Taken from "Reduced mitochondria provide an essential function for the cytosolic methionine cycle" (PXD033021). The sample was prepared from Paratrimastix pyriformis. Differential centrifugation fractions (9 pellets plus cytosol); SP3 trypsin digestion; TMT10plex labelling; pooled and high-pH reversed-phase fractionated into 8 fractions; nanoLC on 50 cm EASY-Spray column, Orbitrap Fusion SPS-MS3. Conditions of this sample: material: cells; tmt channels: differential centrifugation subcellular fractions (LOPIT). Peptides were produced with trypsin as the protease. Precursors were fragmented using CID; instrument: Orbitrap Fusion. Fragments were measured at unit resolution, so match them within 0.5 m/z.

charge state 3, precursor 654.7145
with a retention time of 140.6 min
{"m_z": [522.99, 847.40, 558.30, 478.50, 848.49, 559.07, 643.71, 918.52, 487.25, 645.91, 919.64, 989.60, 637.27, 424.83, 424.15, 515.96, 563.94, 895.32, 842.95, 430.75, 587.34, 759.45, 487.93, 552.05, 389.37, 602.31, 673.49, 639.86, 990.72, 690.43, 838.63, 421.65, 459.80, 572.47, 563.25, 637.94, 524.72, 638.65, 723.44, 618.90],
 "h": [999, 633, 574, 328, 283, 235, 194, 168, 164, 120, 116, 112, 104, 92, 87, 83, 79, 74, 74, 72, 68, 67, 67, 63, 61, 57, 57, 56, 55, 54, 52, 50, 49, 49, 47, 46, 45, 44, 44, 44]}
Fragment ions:
y7^2: 424.15
y8^2: 459.80
b7^2 or y9-17^2: 487.25
b8^2: 522.99
y10^2: 552.05
b9^2: 558.30
b3: 563.25
y5: 587.34
y11^2: 602.31
b5: 759.45
y7: 847.40
y7 isotope: 848.49
y8: 918.52
y8 isotope: 919.64
y9: 989.60
y9 isotope: 990.72
ID: [+229.1629]-AVYPVTLAAPYGELLR
P(correct): 0.90
Other possibilities: none close
Monoisotopic mass: 1961.1189 Da | Explained intensity: 63% | Neutral mass: 1961.122 Da | Order not shown by the fragments: A1-Y3, P4-V5, P10-Y11, G12-R16